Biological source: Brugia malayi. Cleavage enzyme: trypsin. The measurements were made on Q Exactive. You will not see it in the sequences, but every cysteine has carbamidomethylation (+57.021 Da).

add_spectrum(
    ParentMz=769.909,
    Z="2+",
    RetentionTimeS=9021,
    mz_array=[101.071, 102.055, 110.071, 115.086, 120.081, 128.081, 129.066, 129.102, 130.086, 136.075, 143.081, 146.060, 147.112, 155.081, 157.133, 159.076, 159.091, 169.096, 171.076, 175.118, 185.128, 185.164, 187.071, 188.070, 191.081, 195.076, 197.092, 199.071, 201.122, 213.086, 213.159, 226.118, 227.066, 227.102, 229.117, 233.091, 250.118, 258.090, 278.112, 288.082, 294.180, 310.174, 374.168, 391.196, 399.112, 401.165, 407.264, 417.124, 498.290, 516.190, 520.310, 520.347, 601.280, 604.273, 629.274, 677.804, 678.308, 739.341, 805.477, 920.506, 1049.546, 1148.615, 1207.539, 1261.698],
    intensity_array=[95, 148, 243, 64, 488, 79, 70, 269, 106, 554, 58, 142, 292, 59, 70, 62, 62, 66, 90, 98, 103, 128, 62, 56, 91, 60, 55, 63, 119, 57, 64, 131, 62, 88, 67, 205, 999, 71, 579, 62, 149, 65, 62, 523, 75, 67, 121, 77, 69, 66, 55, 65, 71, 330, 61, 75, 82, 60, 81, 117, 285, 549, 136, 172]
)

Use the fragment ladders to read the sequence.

The 2+ precursor at m/z 769.909 corresponds to a neutral mass of 1537.803 Da.

y series read C-terminus first; origin at water plus a proton (19.018):
y1 147.112: +128.094 = K
y2 294.180: +147.068 = F
y3 407.264: +113.084 = L/I
y4 520.347: +113.083 = L/I
y? 805.477: +285.130 = a gap consistent with E + R, or V + W
y? 920.506: +115.029 = D
y? 1049.546: +129.040 = E
y? 1148.615: +99.069 = V
y? 1261.698: +113.083 = L/I
From the last y ion up to MH+: 277.11 = a gap consistent with N + Y

b ions in order from the N-terminus, measured from a proton (1.007):
b2 278.112: +277.105 = a gap consistent with N + Y
b3 391.196: +113.084 = L/I

These singly charged ions give only part of the sequence: {277.105}LVED{285.130}LLFK. Mass does not tell L from I, so L stands for either.

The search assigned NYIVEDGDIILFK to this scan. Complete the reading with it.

277.105 Da is NY, whose residues add up to 277.106.
285.130 Da is GDI, whose residues add up to 285.132.
Its calculated mass is 1537.803 Da, and the precursor gives 1537.803.

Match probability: 0.99
Explained peaks: 102.055: immonium E, 120.081: immonium F, 129.102: y1-H2O, 130.086: y1-NH3, 136.075: immonium Y, 147.112: y1, 185.164: IV-CO internal, 201.122: VE-CO internal, 213.159: IV internal, 229.117: VE internal, 250.118: a2, 278.112: b2, 288.082: DGD internal, 294.180: y2, 374.168: b3-NH3, 391.196: b3, 401.165: VEDG internal, 407.264: y3, 417.124: EDGD internal, 520.347: y4, 805.477: y7, 920.506: y8, 1049.546: y9, 1148.615: y10, 1261.698: y11